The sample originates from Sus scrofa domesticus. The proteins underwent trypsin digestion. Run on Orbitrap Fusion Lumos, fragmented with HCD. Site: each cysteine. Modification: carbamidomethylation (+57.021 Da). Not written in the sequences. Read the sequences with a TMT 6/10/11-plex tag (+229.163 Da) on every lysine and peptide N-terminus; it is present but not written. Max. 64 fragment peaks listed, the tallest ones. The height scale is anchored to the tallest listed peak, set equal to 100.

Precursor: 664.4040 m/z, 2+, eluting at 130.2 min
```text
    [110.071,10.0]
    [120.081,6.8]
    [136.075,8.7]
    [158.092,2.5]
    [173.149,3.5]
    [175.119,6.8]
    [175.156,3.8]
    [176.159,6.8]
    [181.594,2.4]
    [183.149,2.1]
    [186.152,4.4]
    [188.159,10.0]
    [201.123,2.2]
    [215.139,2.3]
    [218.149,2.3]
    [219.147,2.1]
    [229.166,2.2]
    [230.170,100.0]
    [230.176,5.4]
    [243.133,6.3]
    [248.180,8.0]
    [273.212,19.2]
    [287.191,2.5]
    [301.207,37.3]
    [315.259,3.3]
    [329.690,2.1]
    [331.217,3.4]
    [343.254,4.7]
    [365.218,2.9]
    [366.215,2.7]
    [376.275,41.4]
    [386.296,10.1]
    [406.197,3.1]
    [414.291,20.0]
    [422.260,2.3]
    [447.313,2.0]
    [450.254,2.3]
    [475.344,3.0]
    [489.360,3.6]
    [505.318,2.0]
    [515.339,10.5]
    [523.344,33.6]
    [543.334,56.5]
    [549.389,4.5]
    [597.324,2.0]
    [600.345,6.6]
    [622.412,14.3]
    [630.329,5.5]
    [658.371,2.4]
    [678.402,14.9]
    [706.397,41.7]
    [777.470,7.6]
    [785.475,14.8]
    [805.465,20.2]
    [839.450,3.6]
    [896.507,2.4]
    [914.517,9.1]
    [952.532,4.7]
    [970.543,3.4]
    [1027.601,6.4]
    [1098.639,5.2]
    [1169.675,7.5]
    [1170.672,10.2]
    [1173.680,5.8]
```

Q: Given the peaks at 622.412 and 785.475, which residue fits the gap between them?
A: The gap equals 163.063 and corresponds to tyrosine (Y), which has a residue mass of 163.063.

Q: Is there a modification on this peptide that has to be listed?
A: Nope.

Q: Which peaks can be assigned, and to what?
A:
y1+ +K	376.275
y2+ +F	523.344
y3+ +V	622.412
y4+ +Y	785.475
y5+ +E	914.517
y6+ +L	1027.601
b1+ +A	301.207
b2+ +L	414.291
b3+ +E	543.334
b4+ +Y	706.397
b5+ +V	805.465
b6+ +F	952.532
y5-H2O+	896.507
a1+	273.212
a2+	386.296
a3+	515.339
a4+	678.402
a5+	777.470
int. LE-CO	215.139
int. LE	243.133
int. LEY	406.197
Imm-F	120.081
Imm-Y	136.075
tag ion	230.170

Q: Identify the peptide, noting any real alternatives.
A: ALEYVFK
Reliability: 0.99
Alternative assignments: -